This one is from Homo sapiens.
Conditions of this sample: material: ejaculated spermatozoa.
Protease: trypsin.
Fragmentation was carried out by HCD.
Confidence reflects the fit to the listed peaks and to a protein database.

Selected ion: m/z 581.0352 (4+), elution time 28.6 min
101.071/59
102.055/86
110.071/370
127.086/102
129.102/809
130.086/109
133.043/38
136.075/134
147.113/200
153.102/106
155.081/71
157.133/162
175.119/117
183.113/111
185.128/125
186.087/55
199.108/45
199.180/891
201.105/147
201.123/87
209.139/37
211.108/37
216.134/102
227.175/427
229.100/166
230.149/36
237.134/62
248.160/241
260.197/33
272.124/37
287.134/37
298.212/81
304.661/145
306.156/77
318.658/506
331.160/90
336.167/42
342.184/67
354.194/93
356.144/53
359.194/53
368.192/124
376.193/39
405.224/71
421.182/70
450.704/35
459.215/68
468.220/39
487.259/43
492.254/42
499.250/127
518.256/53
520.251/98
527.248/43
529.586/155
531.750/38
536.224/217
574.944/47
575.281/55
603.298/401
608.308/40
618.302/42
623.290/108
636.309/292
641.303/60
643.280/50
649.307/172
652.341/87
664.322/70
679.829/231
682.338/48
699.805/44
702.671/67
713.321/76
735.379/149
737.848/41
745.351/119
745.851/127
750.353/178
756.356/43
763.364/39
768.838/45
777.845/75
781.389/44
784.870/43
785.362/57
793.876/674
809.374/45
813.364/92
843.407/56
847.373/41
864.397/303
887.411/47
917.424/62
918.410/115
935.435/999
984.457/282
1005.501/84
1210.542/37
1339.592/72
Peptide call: SKDPAHVPMLAGNREDPEETK [0.99]
Formula: C97H157N29O35S
Share of listed intensity explained: 45%
Protein match: Protein SPATA31F1 (SPATA31F1, Q6ZU69)
Ion assignments:
- 147.113: y1
- 248.160: y2
- 603.298: y5
- 847.373: y7
- 623.290: y11^2+
- 679.829: y12^2+
- 745.351: y13^2+
- 793.876: y14^2+
- 529.586: y14^3+
- 843.407: y15^2+
- 664.322: y18^3+
- 702.671: y19^3+
- 216.134: b2
- 331.160: b3
- 499.250: b5
- 636.309: b6
- 318.658: b6^2+
- 735.379: b7
- 368.192: b7^2+
- 492.254: b14^3+
- 129.102: y1-18
- 130.086: y1-17
- 230.149: y2-18
- 359.194: y3-18
- 784.870: y14-18^2+
- 785.362: y14-17^2+
- 199.108: b2-17
- 618.302: b6-18
- 306.156: internal PAH
- 342.184: internal PML
- 356.144: internal PEE
- 405.224: internal PAHV
- 421.182: internal DPAH
- 102.055: immonium E
- 110.071: immonium H
- 745.851: y13^2+ M+1